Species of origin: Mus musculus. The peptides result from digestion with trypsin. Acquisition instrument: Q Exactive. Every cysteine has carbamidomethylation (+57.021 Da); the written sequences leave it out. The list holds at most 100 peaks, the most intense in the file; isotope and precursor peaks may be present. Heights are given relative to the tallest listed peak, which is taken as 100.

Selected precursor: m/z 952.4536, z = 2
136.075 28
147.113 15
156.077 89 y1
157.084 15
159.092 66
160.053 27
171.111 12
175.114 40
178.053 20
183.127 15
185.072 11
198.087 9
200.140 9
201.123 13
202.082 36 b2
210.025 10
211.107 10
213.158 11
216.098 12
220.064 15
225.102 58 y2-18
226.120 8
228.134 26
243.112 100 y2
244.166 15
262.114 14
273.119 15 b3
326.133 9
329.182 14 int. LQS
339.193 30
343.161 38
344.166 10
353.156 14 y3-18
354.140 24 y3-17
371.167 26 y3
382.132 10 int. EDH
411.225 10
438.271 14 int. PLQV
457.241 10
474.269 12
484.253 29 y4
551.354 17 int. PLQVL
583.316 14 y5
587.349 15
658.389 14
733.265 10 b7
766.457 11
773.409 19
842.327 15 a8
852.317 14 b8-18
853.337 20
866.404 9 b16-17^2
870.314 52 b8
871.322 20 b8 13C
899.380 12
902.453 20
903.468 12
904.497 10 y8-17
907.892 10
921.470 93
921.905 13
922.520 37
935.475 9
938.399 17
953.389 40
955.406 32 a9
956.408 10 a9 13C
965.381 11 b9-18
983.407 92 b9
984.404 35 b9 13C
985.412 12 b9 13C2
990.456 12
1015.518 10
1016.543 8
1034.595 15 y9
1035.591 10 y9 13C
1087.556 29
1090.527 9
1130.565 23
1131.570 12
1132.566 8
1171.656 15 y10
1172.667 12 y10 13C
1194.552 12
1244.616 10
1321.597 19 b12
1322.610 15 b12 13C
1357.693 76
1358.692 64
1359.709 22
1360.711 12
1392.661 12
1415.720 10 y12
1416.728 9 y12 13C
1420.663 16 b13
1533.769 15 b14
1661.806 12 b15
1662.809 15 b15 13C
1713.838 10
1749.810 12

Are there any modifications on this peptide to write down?
No modification to report.

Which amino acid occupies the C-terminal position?
That is histidine (H).

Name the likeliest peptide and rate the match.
{"NSASEEDHLPLQVLQSH": 0.99}